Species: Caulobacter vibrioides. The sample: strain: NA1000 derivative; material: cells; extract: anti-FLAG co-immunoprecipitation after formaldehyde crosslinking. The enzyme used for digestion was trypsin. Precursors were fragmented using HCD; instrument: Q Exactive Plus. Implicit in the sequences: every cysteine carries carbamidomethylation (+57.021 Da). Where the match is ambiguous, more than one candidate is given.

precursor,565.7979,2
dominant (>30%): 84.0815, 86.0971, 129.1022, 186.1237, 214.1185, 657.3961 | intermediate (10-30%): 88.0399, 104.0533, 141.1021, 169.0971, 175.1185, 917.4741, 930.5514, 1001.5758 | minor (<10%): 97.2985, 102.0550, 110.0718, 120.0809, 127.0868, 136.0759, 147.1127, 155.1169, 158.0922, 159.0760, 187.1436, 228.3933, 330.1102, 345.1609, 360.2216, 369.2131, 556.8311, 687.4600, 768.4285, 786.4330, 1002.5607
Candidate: NVMEPSIAAAK - secure
Modifications: none
Formula: C48H83N13O16S
Calculated monoisotopic mass: 1129.5801 Da
Explained intensity: 70%
Bond coverage: 5 of 10
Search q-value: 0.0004
Source protein: Methylmalonyl-CoA mutase MeaA-like protein (CCNA_03177, A0A0H3CCK3)
Taxon: Caulobacter vibrioides
Measured neutral mass: 1129.581 Da
Stretches of unproven order: N1-V2, P5-I7
Peak assignments: a2 at 186.1237, imm K-NH3 at 84.0815, y1-H2O at 129.1022, imm L/I at 86.0971, b2 at 214.1185, y7 at 657.3961, y9 at 917.4741, imm M at 104.0533, y4 at 360.2216, y8-H2O at 768.4285, imm E at 102.0550, int(PSIA) at 369.2131, y8 at 786.4330, y1 at 147.1127, b3 at 345.1609